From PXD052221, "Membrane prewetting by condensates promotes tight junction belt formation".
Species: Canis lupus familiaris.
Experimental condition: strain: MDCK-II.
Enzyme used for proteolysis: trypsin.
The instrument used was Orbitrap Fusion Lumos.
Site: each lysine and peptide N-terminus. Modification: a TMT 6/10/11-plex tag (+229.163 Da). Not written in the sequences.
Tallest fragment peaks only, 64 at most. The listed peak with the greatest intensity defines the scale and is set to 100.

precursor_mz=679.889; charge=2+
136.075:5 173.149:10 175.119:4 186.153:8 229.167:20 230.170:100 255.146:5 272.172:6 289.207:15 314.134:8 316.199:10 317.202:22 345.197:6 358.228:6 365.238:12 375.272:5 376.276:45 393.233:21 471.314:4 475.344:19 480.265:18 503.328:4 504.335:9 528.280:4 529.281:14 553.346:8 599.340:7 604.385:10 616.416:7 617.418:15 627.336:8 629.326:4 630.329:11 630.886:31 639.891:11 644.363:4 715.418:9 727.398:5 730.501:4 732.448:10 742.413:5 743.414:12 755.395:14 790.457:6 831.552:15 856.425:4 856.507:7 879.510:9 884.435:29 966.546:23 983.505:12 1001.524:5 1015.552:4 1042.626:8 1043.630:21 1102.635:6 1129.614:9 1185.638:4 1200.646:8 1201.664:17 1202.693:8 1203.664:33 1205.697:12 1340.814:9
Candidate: YSFQEVK (prob. 0.99)
Molecular formula: C58[13C]8H101N11[15N]2O17
Intensity explained: 44%
Bond coverage: 6 of 6
Matched peaks: 136.075 Imm-Y; 230.170 intact tag; 365.238 a1; 376.276 y1; 393.233 b1; 475.344 y2; 480.265 b2; 599.340 a3; 604.385 y3; 627.336 b3; 715.418 y4-NH3; 727.398 a4; 732.448 y4; 755.395 b4; 879.510 y5; 884.435 b5; 966.546 y6; 983.505 b6